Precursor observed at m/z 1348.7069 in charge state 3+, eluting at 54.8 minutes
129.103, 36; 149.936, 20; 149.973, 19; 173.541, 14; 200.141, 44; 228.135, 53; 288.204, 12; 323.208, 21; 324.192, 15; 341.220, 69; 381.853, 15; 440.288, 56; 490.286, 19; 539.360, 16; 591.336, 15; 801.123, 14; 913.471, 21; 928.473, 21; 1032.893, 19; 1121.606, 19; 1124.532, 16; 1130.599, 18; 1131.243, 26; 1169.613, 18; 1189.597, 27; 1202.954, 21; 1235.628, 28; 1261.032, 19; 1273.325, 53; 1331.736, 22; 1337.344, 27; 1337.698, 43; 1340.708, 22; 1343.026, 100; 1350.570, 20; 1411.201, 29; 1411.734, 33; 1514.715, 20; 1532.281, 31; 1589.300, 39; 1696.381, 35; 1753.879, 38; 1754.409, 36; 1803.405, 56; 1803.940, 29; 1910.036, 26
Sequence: QVLVVDTLDQIFGKLEAEGYAKIYNDEKAMATIETK
Estimated confidence: 0.60
Alternatives: none found
Neutral mass: 4043.099 Da
Peak labels:
  490.286 y4
  591.336 y5
  1121.606 y10
  913.471 y16^2
  228.135 b2
  341.220 b3
  440.288 b4
  539.360 b5
  129.103 y1-H2O
  1235.628 y22-H2O^2
  323.208 b3-H2O
  324.192 b3-NH3
  1411.734 b13-NH3
  200.141 a2
  1343.026 precursor-NH3^3

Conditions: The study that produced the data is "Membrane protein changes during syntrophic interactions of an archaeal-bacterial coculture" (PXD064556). Species in the dataset: Nitratidesulfovibrio vulgaris str. Hildenborough and Methanococcus maripaludis S2. enzyme=trypsin. Precursors were fragmented using HCD; instrument: Orbitrap Exploris 480.